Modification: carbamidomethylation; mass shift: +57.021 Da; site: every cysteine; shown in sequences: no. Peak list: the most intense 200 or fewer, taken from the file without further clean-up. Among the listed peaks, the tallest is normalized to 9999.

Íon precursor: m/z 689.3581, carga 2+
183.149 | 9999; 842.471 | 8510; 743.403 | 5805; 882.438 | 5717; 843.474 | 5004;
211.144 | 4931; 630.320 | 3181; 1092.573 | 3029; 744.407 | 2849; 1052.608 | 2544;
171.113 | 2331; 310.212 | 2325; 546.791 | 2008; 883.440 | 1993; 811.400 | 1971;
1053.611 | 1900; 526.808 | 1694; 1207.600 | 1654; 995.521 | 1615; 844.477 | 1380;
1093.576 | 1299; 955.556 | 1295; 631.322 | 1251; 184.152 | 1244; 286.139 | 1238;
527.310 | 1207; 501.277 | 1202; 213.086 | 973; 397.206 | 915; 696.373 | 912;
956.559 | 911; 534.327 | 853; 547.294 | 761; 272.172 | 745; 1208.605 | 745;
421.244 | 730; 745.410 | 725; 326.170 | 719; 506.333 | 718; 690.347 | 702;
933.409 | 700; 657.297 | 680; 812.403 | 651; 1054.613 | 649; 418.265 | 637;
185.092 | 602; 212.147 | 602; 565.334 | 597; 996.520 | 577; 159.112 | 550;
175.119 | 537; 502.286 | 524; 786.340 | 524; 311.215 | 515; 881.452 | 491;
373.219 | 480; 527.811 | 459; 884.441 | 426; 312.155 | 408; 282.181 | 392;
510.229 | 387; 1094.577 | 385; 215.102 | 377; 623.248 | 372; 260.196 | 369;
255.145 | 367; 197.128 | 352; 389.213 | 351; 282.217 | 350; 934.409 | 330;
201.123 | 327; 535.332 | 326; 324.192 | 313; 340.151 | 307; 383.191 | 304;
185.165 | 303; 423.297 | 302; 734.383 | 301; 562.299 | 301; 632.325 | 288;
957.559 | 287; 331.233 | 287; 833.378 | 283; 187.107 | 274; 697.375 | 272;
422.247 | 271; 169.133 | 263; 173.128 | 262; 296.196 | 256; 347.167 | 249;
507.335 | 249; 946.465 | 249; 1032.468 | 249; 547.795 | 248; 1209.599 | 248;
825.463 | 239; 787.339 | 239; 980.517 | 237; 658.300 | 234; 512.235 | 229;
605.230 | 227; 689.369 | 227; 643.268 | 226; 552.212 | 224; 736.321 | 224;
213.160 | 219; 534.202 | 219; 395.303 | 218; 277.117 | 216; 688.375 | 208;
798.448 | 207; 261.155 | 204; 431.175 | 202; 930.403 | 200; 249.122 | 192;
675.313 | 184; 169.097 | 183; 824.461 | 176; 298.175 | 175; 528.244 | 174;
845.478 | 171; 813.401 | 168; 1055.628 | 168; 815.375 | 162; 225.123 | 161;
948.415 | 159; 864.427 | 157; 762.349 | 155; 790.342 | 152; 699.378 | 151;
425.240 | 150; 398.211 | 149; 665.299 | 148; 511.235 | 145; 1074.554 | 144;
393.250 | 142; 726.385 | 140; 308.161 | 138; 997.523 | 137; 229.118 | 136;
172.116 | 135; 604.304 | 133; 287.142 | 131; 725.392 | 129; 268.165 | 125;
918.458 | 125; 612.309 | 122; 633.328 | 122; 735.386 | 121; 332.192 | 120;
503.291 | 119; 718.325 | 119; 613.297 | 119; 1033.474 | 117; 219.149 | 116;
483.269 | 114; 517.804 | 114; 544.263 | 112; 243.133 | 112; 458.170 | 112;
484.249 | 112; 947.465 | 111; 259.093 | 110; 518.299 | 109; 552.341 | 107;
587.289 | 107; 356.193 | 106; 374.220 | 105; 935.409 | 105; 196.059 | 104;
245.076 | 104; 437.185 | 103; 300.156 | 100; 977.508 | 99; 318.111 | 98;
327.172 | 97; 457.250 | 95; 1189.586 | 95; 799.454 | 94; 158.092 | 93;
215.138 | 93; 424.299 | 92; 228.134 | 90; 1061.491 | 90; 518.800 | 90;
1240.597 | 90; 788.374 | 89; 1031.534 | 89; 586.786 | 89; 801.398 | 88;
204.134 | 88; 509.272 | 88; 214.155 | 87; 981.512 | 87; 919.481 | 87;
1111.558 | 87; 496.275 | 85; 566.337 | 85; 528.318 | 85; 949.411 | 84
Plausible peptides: {"AVDPIADMFSAIK": 0.99}
Modified residues: none; Molecular formula: C62H100N14O19S; Calculated mass: 1376.7010 Da; Bonds covered: 10 of 12; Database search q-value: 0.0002; Protein: Small ribosomal subunit protein uS8 (rpsH, O67566); Species: Aquifex aeolicus
Labelled peaks: b2 = 171.113; b2 M+1 = 172.116; y2 = 260.196; PIA internal = 282.181; b3 = 286.139; b3 M+1 = 287.142; IAD internal = 300.156; VDP internal = 312.155; ADM internal = 318.111; DPI internal = 326.170; DPI internal M+1 = 327.172; y3 = 331.233; b4 = 383.191; DPIA internal = 397.206; DPIA internal M+1 = 398.211; y4 = 418.265; VDPI internal = 425.240; MFSA internal = 437.185; b5 = 496.275; PIADM internal = 528.244; y10(2+) = 546.791; y10(2+) M+1 = 547.294; y10(2+) M+2 = 547.795; y5 = 565.334; y5 M+1 = 566.337; y11(2+) = 604.304; PIADMF internal = 675.313; y6 = 696.373; y6 M+1 = 697.375; y7 = 811.400; y7 M+1 = 812.403; y7 M+2 = 813.401; y8-H2O = 864.427; y8 = 882.438; y8 M+1 = 883.440; y8 M+2 = 884.441; y9-H2O = 977.508; y9 = 995.521; y9 M+1 = 996.520; y9 M+2 = 997.523; y10-H2O = 1074.554; y10 = 1092.573; y10 M+1 = 1093.576; y10 M+2 = 1094.577; y11-H2O = 1189.586; y11 = 1207.600; y11 M+1 = 1208.605; y11 M+2 = 1209.599

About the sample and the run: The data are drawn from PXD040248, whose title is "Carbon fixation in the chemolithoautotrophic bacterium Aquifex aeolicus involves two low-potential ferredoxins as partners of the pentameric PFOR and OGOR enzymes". The specimen is from Aquifex aeolicus. Recorded for this sample: strain: VF5; material: cells; medium: SME mineral medium with thiosulfate under H2/CO2; time: late exponential phase; extract: total protein extract (5% SDS), S-Trap digestion. Digestion enzyme: trypsin. The instrument was Q Exactive, and the fragmentation method was HCD.